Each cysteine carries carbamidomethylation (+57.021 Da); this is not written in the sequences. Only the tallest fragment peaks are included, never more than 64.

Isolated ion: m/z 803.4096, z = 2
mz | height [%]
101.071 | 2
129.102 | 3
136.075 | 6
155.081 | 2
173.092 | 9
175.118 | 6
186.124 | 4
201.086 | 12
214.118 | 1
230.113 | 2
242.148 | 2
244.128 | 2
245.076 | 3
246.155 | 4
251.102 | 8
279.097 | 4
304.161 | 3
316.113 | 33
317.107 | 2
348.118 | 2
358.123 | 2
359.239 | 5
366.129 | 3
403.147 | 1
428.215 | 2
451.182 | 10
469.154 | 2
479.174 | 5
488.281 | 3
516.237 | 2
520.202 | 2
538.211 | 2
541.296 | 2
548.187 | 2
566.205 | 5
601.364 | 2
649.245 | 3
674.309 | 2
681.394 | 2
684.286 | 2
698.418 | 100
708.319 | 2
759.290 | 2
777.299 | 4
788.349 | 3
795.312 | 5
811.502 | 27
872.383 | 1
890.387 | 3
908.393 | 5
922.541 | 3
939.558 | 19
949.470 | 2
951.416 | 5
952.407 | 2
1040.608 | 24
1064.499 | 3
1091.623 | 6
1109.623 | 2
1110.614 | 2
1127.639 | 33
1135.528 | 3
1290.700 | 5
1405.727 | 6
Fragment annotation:
175.118	y1 +R
246.155	y2 +A
359.239	y3 +L
488.281	y4 +E
601.364	y5 +L
698.418	y6 +P
811.502	y7 +I
939.558	y8 +Q
1040.608	y9 +T
1127.639	y10 +S
1290.700	y11 +Y
1405.727	y12 +D
201.086	b2 +AE
316.113	b3 +D
479.174	b4 +Y
566.205	b5 +S
795.312	b7 +TQ
908.393	b8 +I
681.394	y6-17
922.541	y8-17
1109.623	y10-18
1110.614	y10-17
649.245	b6-18
777.299	b7-18
890.387	b8-18
173.092	a2
451.182	a4
538.211	a5
230.113	int. TQ
242.148	int. QI
245.076	int. ED
251.102	int. YS
279.097	int. DY
348.118	int. DYS-18
366.129	int. DYS
101.071	Q immonium
136.075	Y immonium
Rank 1: AEDYSTQIPLELAR [99%]
Modifications: none; Calculated mass: 1604.8046 Da; Bonds covered: 12 of 13; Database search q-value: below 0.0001; Order not shown by the fragments: A1-E2
Apparently also in the isolation window: LDLQALYNSAPDER (2+), giving y2 304.161, y4 516.237, b5 541.296, y6 674.309, y7 788.349, y8 951.416, y9 1064.499, y10 1135.528

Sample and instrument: The digestion used trypsin. Acquired on Orbitrap Exploris 480 with HCD.